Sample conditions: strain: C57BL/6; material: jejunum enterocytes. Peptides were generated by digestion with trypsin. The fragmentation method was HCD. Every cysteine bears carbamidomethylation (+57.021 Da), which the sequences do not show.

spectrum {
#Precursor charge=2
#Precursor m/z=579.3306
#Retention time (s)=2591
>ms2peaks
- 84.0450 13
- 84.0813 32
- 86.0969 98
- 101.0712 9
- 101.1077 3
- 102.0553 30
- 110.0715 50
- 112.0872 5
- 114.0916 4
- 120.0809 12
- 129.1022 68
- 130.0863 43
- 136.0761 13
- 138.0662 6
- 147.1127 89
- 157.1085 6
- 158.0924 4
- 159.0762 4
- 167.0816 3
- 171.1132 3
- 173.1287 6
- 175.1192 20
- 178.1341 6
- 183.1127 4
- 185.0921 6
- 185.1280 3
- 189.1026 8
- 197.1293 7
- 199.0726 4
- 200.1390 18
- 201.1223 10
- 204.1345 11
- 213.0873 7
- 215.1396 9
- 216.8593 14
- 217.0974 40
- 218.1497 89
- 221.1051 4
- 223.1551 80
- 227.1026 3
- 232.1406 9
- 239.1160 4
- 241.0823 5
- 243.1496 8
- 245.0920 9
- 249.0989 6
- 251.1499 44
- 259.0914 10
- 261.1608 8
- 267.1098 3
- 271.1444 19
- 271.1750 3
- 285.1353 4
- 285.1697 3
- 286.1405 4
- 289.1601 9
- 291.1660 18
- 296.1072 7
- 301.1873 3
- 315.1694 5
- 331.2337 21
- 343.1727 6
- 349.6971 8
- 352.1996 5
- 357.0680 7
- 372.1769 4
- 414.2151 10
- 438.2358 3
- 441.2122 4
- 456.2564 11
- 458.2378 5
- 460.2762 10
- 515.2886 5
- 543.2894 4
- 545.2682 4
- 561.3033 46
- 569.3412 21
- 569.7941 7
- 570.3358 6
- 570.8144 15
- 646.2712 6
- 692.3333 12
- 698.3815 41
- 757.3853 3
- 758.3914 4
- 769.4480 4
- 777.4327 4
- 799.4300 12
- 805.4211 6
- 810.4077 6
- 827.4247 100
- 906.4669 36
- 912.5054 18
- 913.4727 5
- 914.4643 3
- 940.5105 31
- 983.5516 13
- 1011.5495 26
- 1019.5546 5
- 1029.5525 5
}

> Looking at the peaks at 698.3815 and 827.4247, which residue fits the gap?
Gap: 129.0432 | Match: glutamate (E) | Residue mass: 129.0426

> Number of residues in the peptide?
Residues: 10.

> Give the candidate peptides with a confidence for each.
#1 RGEILEEIAK - 99%

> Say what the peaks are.
84.05 (imm E-H2O), 84.08 (imm K-NH3), 86.10 (imm L/I), 101.11 (imm K), 102.06 (imm E), 112.09 (imm R-NH3), 129.10 (y1-H2O+), 130.09 (y1-NH3+), 147.11 (y1+), 185.13 (int(IA)), 200.14 (y2-H2O+), 201.12 (y2-NH3+), 218.15 (y2+), 241.08 (int(EE-H2O)), 259.09 (int(EE)), 331.23 (y3+), 343.17 (b3+), 349.70 (b6++), 372.18 (int(LEE)), 414.22 (b7++), 456.26 (b4+), 460.28 (y4+), 569.34 (b5+), 570.81 (p-NH3++), 698.38 (b6+), 799.43 (a7+), 827.42 (b7+), 940.51 (b8+), 1011.55 (b9+)
Another precursor seems to contribute: GDIIGVEGNPGK/2 at m/z 578.30, with 204.13 (y2+), 286.14 (b3+), 301.19 (y3+), 757.39 (y8+), 983.55 (y10+)